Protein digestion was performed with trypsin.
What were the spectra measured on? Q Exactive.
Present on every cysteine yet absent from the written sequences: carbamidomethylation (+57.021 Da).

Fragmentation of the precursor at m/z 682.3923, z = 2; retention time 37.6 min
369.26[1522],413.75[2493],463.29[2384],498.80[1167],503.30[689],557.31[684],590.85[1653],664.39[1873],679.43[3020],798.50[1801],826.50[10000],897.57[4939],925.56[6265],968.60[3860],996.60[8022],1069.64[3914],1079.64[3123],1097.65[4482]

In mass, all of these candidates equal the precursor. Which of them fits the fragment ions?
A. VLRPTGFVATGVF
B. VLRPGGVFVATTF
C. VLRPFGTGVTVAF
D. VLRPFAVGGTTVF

The answer is VLRPGGVFVATTF, option B. How many b and y ions match? 1 for A, 9 for B, 1 for C and 1 for D.

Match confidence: near certain
Annotation: b3 369.26 | b8^2 413.75 | b9^2 463.29 | b10^2 498.80 | int. PGGVFV 557.31 | b12-H2O^2 590.85 | b7 679.43 | a8 798.50 | b8 826.50 | a9 897.57 | b9 925.56 | a10 968.60 | b10 996.60 | b11-H2O 1079.64 | b11 1097.65